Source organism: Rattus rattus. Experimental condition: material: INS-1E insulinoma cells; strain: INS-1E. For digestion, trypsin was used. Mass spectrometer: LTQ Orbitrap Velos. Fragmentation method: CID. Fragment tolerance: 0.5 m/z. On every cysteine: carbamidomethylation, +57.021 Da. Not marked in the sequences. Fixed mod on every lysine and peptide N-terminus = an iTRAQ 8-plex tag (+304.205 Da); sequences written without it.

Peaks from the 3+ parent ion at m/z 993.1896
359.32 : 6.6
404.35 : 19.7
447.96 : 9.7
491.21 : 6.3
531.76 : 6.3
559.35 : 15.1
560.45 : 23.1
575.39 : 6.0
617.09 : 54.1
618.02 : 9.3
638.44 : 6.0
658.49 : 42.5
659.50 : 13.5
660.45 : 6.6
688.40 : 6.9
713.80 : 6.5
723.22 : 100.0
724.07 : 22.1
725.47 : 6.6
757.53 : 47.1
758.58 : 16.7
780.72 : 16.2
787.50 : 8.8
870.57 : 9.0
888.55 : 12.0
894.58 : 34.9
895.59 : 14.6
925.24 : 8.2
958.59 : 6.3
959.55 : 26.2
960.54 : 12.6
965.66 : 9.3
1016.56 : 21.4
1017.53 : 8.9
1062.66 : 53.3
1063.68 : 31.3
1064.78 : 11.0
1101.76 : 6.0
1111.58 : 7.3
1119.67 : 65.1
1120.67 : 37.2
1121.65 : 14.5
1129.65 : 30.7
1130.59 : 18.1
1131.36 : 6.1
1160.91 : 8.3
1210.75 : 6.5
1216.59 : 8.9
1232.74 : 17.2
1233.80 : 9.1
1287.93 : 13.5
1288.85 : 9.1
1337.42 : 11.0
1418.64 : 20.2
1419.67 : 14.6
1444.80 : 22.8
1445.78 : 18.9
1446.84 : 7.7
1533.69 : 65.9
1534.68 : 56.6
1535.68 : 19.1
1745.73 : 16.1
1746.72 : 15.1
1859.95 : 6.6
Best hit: VSFSYAGLSSDDPDLGPAHVVTVIAR (almost certain)
Mods: only the fixed ones
Precursor error: -1.0 ppm
Intensity explained: 87%
Bonds covered: 20 of 25
Protein match: Transmembrane protein 43 (Tmem43, Q5XIP9)
Order not shown by the fragments: S10-D11, P13-D14, T22-V23, I24-R26
Matched peaks: 359.32 (y3), 404.35 (b1), 447.96 (y8 2+), 491.21 (b2), 531.76 (y10 2+), 559.35 (y5), 560.45 (y11 2+), 617.09 (y12 2+ or y18 3+), 638.44 (b3), 658.49 (y6), 659.50 (y6 iso1), 713.80 (y14-H2O 2+), 723.22 (y14 2+), 725.47 (b4), 757.53 (y7), 758.58 (y7 iso1), 780.72 (y15 2+ or y23 3+), 870.57 (b5-H2O), 888.55 (b5), 894.58 (y8), 895.59 (y8 iso1), 925.24 (y18 2+), 958.59 (b16 2+), 959.55 (b6), 960.54 (b6 iso1), 965.66 (y9), 1016.56 (b7), 1017.53 (b7 iso1), 1062.66 (y10), 1063.68 (y10 iso1), 1119.67 (y11), 1120.67 (y11 iso1), 1129.65 (b8), 1130.59 (b8 iso1), 1160.91 (b20 2+), 1216.59 (b9), 1232.74 (y12), 1233.80 (y12 iso1), 1287.93 (y25 2+), 1418.64 (b11), 1419.67 (b11 iso1), 1444.80 (y14), 1445.78 (y14 iso1), 1533.69 (b12), 1534.68 (b12 iso1), 1745.73 (b14), 1746.72 (b14 iso1)